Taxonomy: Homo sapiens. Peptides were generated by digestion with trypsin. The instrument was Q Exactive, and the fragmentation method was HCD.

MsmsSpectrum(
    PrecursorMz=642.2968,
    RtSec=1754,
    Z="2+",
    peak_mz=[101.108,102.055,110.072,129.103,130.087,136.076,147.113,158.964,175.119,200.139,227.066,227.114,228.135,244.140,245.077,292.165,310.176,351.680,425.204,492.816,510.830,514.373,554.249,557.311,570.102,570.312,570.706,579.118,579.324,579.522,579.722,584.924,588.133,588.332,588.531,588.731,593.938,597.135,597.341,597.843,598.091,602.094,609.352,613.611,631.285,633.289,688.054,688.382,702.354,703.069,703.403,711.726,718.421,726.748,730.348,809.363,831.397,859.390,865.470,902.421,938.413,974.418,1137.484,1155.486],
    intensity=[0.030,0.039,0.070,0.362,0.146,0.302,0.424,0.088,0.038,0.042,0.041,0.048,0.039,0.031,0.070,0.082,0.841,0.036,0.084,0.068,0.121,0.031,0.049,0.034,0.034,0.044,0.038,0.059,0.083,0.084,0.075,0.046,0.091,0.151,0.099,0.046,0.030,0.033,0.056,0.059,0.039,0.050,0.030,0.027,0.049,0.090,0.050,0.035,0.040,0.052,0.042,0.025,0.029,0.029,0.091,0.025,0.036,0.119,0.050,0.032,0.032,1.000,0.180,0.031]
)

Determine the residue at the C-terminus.
Residue: lysine (K).

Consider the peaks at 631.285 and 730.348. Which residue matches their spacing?
The gap amounts to 99.063; the matching residue is valine (V) at residue mass 99.068.

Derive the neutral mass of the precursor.
1282.579 Da = 2 × (m/z − 1.00728).

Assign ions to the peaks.
147.113  y1 +K
310.176  y2 +Y
425.204  y3 +D
554.249  y4 +E
244.140  b2 +SR
631.285  b6
730.348  b7 +V
859.390  b8 +E
974.418  b9 +D
1137.484  b10 +Y
129.103  y1-H2O
130.087  y1-NH3
292.165  y2-H2O
227.114  b2-NH3
702.354  a7
831.397  a8
633.289  precursor-H2O(2+)
227.066  int. ED-H2O
245.077  int. ED
101.108  Imm-K
102.055  Imm-E
136.076  Imm-Y

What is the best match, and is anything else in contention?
{"SREGNSVEDYK": "99%"}

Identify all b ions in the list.
b2, b6, b7, b8, b9 and b10.

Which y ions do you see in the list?
y1, y2, y3 and y4.

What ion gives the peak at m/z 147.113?
m/z 147.113 corresponds to y1, i.e. the last residue (K), charge 1+.